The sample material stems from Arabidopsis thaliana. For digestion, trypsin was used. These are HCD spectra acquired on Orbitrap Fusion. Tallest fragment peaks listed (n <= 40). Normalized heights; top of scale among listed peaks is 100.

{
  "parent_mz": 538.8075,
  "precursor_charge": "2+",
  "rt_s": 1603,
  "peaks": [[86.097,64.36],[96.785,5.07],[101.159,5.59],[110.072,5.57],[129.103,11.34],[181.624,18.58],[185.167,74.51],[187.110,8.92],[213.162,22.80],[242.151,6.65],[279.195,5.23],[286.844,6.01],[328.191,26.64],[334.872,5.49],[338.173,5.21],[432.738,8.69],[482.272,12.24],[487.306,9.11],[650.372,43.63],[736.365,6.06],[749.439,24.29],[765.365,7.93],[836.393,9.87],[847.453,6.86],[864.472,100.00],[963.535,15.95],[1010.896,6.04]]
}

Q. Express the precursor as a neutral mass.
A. Taking the proton mass 1.00728 off the m/z and then multiplying by 2 gives 1075.600 Da.

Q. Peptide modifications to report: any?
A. No, nothing to report.

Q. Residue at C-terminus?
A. Lysine, symbol K.

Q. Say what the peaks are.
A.
* 487.306 = y4
* 650.372 = y5
* 749.439 = y6
* 864.472 = y7
* 432.738 = y7²⁺
* 963.535 = y8
* 482.272 = y8²⁺
* 213.162 = b2
* 328.191 = b3
* 129.103 = y1-H2O
* 185.167 = a2
* 86.097 = imm. L/I

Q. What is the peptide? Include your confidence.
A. IVDVYSRPK (99%)

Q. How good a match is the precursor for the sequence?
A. m/z calculated: 538.8086. Resulting error: -2.0 ppm.

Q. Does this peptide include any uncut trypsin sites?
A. Zero.